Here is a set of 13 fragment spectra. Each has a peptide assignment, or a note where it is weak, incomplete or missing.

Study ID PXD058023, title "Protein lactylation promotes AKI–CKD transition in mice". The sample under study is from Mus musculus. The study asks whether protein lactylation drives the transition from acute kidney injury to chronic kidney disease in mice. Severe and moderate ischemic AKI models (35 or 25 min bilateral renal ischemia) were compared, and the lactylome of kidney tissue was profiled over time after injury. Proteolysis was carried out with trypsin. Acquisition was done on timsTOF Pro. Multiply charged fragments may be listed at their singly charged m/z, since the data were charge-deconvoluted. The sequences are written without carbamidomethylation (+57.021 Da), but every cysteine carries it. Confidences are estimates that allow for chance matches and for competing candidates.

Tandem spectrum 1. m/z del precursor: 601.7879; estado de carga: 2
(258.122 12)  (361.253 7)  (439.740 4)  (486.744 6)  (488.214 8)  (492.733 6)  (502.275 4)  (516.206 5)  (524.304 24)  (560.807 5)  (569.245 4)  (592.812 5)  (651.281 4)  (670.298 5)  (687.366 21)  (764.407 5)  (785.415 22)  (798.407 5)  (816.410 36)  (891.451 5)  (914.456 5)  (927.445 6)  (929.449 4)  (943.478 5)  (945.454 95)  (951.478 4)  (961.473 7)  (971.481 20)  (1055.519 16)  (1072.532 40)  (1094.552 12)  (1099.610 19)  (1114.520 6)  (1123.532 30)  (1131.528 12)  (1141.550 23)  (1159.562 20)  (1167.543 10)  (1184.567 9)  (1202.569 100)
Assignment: AWEEYYK[hydroxyisobutyryl]K
Probability: 0.85
Marked peaks: 524.304 [y(3)+ +YK[hydroxyisobutyryl]K] | 687.366 [y(4)+ +Y] | 816.410 [y(5)+ +E] | 945.454 [y(6)+ +E] | 1131.528 [y(7)+ +W] | 258.122 [b(2)+ +AW] | 516.206 [b(4)+ +EE] | 927.445 [y(6)-H2O+] | 488.214 [a(4)+] | 1202.569 [p+]

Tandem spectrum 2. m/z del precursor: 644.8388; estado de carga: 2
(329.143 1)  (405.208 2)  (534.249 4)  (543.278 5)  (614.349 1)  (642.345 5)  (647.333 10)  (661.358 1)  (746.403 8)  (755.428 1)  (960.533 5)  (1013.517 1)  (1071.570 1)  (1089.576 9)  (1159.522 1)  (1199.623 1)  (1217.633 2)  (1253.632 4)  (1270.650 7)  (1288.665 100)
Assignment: AQEK[hydroxyisobutyryl]VLEETR
Probability: 0.90
Marked peaks: 405.208 [y(3)+ +ETR] | 534.249 [y(4)+ +E] | 647.333 [y(5)+ +L] | 746.403 [y(6)+ +V] | 960.533 [y(7)+ +K[hydroxyisobutyryl]] | 1089.576 [y(8)+ +E] | 1217.633 [y(9)+ +Q] | 329.143 [b(3)+ +AQE] | 543.278 [b(4)+ +K[hydroxyisobutyryl]] | 642.345 [b(5)+ +V] | 755.428 [b(6)+ +L] | 1013.517 [b(8)+ +EE] | 1071.570 [y(8)-H2O+] | 1199.623 [y(9)-H2O+] | 614.349 [a(5)+] | 1288.665 [p+]

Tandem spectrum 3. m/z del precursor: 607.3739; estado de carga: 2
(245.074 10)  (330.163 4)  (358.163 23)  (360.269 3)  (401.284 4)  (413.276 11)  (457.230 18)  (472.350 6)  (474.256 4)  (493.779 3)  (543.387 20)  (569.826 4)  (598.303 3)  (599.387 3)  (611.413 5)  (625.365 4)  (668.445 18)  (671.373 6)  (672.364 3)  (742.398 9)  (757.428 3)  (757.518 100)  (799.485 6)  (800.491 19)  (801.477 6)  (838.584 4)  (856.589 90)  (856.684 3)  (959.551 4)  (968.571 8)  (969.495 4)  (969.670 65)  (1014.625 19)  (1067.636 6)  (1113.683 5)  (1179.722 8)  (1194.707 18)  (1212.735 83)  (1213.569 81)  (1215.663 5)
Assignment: DEIVK[hydroxyisobutyryl]ALLVK
Probability: 0.90
Marked peaks: 472.350 [y(4)+] | 543.387 [y(5)+ +A] | 757.518 [y(6)+ +K[hydroxyisobutyryl]] | 856.589 [y(7)+ +V] | 969.670 [y(8)+ +I] | 245.074 [b(2)+ +DE] | 358.163 [b(3)+ +I] | 457.230 [b(4)+ +V] | 742.398 [b(6)+ +K[hydroxyisobutyryl]A] | 968.571 [b(8)+ +LL] | 1067.636 [b(9)+ +V] | 330.163 [a(3)+]

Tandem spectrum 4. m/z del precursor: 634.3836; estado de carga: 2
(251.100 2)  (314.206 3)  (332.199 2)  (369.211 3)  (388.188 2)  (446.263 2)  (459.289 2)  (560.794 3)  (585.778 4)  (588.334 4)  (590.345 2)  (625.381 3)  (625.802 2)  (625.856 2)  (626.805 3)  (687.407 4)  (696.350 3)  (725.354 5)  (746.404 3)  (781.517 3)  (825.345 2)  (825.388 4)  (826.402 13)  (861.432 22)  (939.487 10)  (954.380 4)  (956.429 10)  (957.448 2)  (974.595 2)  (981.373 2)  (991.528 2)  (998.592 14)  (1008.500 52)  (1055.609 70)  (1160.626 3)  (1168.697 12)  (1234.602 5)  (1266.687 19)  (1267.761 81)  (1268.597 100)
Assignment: VLGPK[hydroxyisobutyryl]VEALQK
Probability: 0.90
Marked peaks: 459.289 [y(4)+] | 588.334 [y(5)+ +E] | 687.407 [y(6)+ +V] | 998.592 [y(8)+ +PK[hydroxyisobutyryl]] | 1055.609 [y(9)+ +G] | 1168.697 [y(10)+ +L] | 625.381 [p-H2O++] | 1267.761 [p+] | 369.211 [int. GPK[hydroxyisobutyryl]]

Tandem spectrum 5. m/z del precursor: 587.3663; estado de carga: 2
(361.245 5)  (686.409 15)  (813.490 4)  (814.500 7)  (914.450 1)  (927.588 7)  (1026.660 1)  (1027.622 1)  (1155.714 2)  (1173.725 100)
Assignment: FVIKPIDK[hydroxyisobutyryl]K
Probability: 0.90
Marked peaks: 361.245 [y(2)+ +K[hydroxyisobutyryl]K] | 686.409 [y(5)+ +PID] | 814.500 [y(6)+ +K] | 927.588 [y(7)+ +I] | 1026.660 [y(8)+ +V] | 813.490 [b(7)+] | 1027.622 [b(8)+ +K[hydroxyisobutyryl]] | 1173.725 [p+]

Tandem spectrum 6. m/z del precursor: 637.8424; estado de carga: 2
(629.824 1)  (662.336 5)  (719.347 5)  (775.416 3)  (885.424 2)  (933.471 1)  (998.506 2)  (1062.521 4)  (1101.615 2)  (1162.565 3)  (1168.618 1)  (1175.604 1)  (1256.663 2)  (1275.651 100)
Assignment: VLEK[hydroxyisobutyryl]GWVDSR
Probability: 0.40
Marked peaks: 719.347 [y(6)+] | 933.471 [y(7)+ +K[hydroxyisobutyryl]] | 1062.521 [y(8)+ +E] | 1175.604 [y(9)+ +L]

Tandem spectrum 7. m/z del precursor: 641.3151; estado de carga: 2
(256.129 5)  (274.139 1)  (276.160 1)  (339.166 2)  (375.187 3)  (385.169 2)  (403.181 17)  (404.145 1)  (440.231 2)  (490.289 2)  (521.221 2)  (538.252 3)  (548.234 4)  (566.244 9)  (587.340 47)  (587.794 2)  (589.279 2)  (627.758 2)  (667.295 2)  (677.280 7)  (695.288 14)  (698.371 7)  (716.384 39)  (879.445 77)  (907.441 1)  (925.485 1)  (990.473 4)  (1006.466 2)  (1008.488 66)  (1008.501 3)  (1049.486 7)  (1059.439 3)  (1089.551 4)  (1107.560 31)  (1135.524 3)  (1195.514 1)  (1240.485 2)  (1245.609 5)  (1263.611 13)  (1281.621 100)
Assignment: SSVEYEPK[hydroxyisobutyryl]EK
Probability: 0.90
Marked peaks: 276.160 [y(2)+ +EK] | 490.289 [y(3)+ +K[hydroxyisobutyryl]] | 587.340 [y(4)+ +P] | 716.384 [y(5)+ +E] | 879.445 [y(6)+ +Y] | 440.231 [y(6)++] | 1008.488 [y(7)+ +E] | 1107.560 [y(8)+ +V] | 274.139 [b(3)+ +SSV] | 403.181 [b(4)+ +E] | 566.244 [b(5)+ +Y] | 695.288 [b(6)+ +E] | 1006.466 [b(8)+ +PK[hydroxyisobutyryl]] | 1135.524 [b(9)+ +E] | 698.371 [y(5)-H2O+] | 990.473 [y(7)-H2O+] | 1089.551 [y(8)-H2O+] | 589.279 [y(9)-NH3++] | 256.129 [b(3)-H2O+] | 385.169 [b(4)-H2O+] | 548.234 [b(5)-H2O+] | 677.280 [b(6)-H2O+] | 375.187 [a(4)+] | 538.252 [a(5)+] | 667.295 [a(6)+] | 1281.621 [p+] | 521.221 [int. VEYE]

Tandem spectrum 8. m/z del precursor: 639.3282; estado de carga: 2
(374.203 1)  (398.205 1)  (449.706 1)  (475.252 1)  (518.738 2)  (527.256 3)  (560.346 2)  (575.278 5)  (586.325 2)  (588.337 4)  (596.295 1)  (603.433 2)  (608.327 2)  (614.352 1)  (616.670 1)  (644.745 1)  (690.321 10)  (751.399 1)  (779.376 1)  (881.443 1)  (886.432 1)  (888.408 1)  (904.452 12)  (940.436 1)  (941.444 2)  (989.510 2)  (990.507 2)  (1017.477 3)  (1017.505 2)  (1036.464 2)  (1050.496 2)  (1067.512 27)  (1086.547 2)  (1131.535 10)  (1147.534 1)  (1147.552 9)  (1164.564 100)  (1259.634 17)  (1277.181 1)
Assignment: IPYK[hydroxyisobutyryl]YEHNK
Probability: 0.90
Marked peaks: 527.256 [y(4)+] | 690.321 [y(5)+ +Y] | 904.452 [y(6)+ +K[hydroxyisobutyryl]] | 1067.512 [y(7)+ +Y] | 1164.564 [y(8)+ +P] | 374.203 [b(3)+ +IPY] | 588.337 [b(4)+ +K[hydroxyisobutyryl]] | 751.399 [b(5)+ +Y] | 1017.505 [b(7)+ +EH] | 1131.535 [b(8)+ +N] | 886.432 [y(6)-H2O+] | 1050.496 [y(7)-NH3+] | 1147.534 [y(8)-NH3+] | 560.346 [a(4)+] | 989.510 [a(7)+] | 475.252 [int. PYK[hydroxyisobutyryl]] | 990.507 [a(7)+ iso1]

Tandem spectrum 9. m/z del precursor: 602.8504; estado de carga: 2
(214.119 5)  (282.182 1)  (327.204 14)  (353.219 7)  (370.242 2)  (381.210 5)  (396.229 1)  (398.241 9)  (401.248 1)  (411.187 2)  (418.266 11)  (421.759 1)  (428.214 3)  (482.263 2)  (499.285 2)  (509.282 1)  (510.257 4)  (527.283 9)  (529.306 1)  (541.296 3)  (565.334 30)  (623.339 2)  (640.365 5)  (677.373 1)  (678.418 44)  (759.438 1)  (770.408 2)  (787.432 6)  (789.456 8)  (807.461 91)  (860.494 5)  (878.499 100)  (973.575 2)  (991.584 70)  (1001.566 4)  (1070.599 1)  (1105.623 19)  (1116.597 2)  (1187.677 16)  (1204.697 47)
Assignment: VNLAELFK[hydroxyisobutyryl]GK
Probability: 0.90
Marked peaks: 418.266 [y(3)+ +K[hydroxyisobutyryl]GK] | 565.334 [y(4)+ +F] | 678.418 [y(5)+ +L] | 807.461 [y(6)+ +E] | 878.499 [y(7)+ +A] | 991.584 [y(8)+ +L] | 1105.623 [y(9)+ +N] | 214.119 [b(2)+ +VN] | 327.204 [b(3)+ +L] | 398.241 [b(4)+ +A] | 527.283 [b(5)+ +E] | 640.365 [b(6)+ +L] | 787.432 [b(7)+ +F] | 1001.566 [b(8)+ +K[hydroxyisobutyryl]] | 789.456 [y(6)-H2O+] | 860.494 [y(7)-H2O+] | 973.575 [y(8)-H2O+] | 381.210 [b(4)-NH3+] | 510.257 [b(5)-NH3+] | 623.339 [b(6)-NH3+] | 770.408 [b(7)-NH3+] | 370.242 [a(4)+] | 499.285 [a(5)+] | 759.438 [a(7)+] | 1204.697 [p+] | 428.214 [int. NLAE]

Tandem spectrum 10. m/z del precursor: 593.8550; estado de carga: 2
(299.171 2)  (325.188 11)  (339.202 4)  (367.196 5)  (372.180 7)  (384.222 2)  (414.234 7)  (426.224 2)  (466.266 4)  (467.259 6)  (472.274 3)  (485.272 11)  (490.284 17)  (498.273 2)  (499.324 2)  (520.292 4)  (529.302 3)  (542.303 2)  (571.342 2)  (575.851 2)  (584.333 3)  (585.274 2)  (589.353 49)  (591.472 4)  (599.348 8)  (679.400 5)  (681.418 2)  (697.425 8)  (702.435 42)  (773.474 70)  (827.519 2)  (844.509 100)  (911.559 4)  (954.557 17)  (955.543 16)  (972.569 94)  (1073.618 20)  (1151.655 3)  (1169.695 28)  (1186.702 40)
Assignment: LTQAAIVK[hydroxyisobutyryl]EK
Probability: 0.90
Marked peaks: 490.284 [y(3)+ +K[hydroxyisobutyryl]EK] | 589.353 [y(4)+ +V] | 702.435 [y(5)+ +I] | 773.474 [y(6)+ +A] | 844.509 [y(7)+ +A] | 972.569 [y(8)+ +Q] | 1073.618 [y(9)+ +T] | 414.234 [b(4)+] | 485.272 [b(5)+ +A] | 697.425 [b(7)+ +IV] | 911.559 [b(8)+ +K[hydroxyisobutyryl]] | 472.274 [y(3)-H2O+] | 571.342 [y(4)-H2O+] | 954.557 [y(8)-H2O+] | 955.543 [y(8)-NH3+] | 325.188 [b(3)-H2O+] | 467.259 [b(5)-H2O+] | 1186.702 [p+] | 384.222 [int. QAAI]

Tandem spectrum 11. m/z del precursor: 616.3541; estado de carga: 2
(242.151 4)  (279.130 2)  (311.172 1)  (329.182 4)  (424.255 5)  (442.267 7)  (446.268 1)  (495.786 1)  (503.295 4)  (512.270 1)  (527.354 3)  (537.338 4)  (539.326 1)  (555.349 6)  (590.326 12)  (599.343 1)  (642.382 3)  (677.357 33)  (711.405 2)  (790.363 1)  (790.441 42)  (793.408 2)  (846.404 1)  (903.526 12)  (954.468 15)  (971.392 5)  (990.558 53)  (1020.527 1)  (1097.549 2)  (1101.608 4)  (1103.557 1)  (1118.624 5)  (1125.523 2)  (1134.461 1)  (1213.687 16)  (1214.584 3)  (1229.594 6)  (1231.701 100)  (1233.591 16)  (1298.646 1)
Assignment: IQSILSSGGK[hydroxyisobutyryl]R
Probability: 0.90
Marked peaks: 446.268 [y(3)+ +GK[hydroxyisobutyryl]R] | 503.295 [y(4)+ +G] | 590.326 [y(5)+ +S] | 677.357 [y(6)+ +S] | 790.441 [y(7)+ +L] | 903.526 [y(8)+ +I] | 990.558 [y(9)+ +S] | 495.786 [y(9)++] | 1118.624 [y(10)+ +Q] | 242.151 [b(2)+ +IQ] | 329.182 [b(3)+ +S] | 442.267 [b(4)+ +I] | 555.349 [b(5)+ +L] | 642.382 [b(6)+ +S] | 311.172 [b(3)-H2O+] | 424.255 [b(4)-H2O+] | 537.338 [b(5)-H2O+] | 711.405 [b(7)-H2O+] | 527.354 [a(5)+] | 1231.701 [p+]

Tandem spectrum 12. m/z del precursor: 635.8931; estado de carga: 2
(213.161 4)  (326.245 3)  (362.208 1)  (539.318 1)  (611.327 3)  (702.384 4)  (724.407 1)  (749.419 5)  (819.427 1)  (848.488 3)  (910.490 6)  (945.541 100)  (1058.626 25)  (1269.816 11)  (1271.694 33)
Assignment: VLIPVK[hydroxyisobutyryl]QYPK
Probability: 0.40
Marked peaks: 749.419 [y(5)+] | 848.488 [y(6)+ +V] | 945.541 [y(7)+ +P] | 1058.626 [y(8)+ +I] | 213.161 [b(2)+ +VL] | 326.245 [b(3)+ +I] | 539.318 [int. PVK[hydroxyisobutyryl]Q] | 702.384 [int. PVK[hydroxyisobutyryl]QY]

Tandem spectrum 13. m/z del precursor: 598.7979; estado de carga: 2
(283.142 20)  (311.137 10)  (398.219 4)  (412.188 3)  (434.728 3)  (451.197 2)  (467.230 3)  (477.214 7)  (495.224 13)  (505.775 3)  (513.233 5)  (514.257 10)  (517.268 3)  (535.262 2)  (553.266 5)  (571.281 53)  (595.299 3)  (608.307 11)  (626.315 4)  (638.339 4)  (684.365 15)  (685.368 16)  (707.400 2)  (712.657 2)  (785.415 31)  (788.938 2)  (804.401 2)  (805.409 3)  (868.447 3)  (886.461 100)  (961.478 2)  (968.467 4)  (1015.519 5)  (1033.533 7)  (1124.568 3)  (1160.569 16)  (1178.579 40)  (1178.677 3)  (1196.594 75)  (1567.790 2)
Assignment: YFTTIGTLSGH
Probability: 0.99
Marked peaks: 514.257 [y(5)+] | 571.281 [y(6)+ +G] | 684.365 [y(7)+ +I] | 785.415 [y(8)+ +T] | 886.461 [y(9)+ +T] | 1033.533 [y(10)+ +F] | 517.268 [y(10)++] | 311.137 [b(2)+ +YF] | 412.188 [b(3)+ +T] | 513.233 [b(4)+ +T] | 626.315 [b(5)+ +I] | 553.266 [y(6)-H2O+] | 868.447 [y(9)-H2O+] | 434.728 [y(9)-H2O++] | 1015.519 [y(10)-H2O+] | 495.224 [b(4)-H2O+] | 608.307 [b(5)-H2O+] | 283.142 [a(2)+] | 1196.594 [p+]